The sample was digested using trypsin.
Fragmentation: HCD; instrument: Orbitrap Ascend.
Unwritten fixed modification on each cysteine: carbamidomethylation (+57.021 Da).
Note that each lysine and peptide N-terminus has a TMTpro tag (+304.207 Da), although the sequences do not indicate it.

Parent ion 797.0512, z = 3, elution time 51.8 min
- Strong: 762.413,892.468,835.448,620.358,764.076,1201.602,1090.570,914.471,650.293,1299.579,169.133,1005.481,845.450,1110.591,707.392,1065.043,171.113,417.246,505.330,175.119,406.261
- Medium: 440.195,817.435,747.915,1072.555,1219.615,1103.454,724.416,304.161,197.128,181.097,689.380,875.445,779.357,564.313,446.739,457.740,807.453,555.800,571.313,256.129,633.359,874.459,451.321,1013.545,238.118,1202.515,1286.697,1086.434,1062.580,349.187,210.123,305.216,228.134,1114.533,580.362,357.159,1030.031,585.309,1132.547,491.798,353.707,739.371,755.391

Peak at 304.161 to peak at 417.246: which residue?
The match is leucine or isoleucine (L/I): gap 113.085, residue mass 113.084.

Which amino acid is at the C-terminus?
Arginine, i.e. R.

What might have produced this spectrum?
{"TVDSQGPTPVCT[Phospho]PTFLER": "98%"}

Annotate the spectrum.
762.413  y6
892.468  b6
835.448  b5
620.358  b3
1201.602  y10-H3PO4
1090.570  b8
650.293  y10++
1299.579  y10
169.133  int(PV-CO)
1005.481  y8-H3PO4
845.450  y7-H3PO4
707.392  b4
417.246  y3
505.330  b2
175.119  y1
406.261  b1
817.435  b5-H2O
1072.555  b8-H2O
1103.454  y8
304.161  y2
197.128  int(PV)
689.380  b4-H2O
875.445  b6-NH3
564.313  y4
807.453  a5
256.129  int(GPT)
874.459  b6-H2O
238.118  int(GPT-H2O)
1202.515  y9
1286.697  b10
1086.434  y8-NH3
1062.580  a8
305.216  tag ion
357.159  int(PVC)

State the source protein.
MKI67 FHA domain-interacting nucleolar phosphoprotein (NIFK, Q9BYG3), residues 227 to 244.

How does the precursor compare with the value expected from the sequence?
Theory gives m/z 797.0525; the error is then -1.7 ppm.

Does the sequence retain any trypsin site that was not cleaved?
None present.